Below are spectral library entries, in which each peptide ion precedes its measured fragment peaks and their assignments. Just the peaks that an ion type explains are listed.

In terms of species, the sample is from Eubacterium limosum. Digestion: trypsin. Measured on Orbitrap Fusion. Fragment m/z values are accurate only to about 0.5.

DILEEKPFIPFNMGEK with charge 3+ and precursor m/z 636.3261
201.06 6 [a_2], 229.22 7 [b_2],
411.87 100 [y_7++], 543.33 21 [b_9++],
719.04 9 [y_12++], 725.31 9 [y_6],
822.40 25 [y_7], 823.34 15 [y_7 isotope],
840.12 60 [y_14++], 1085.58 26 [b_9],
1086.47 12 [b_9 isotope]
How sure: 99%

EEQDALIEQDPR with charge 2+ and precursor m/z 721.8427
272.18 23 [y_2], 484.16 18 [b_4-H2O],
555.29 11 [b_5-H2O], 556.04 19 [b_5-NH3],
573.20 15 [b_5], 644.46 69 [y_5],
645.40 33 [y_5 isotope], 668.20 56 [b_6-H2O],
712.86 100 [p-H2O++], 757.28 31 [y_6],
758.25 19 [y_6 isotope], 781.38 18 [b_7-H2O],
782.27 28 [b_7-NH3], 799.37 44 [b_7],
928.38 27 [b_8], 1056.56 21 [y_9 or b_9],
1171.29 39 [b_10]
How sure: 99%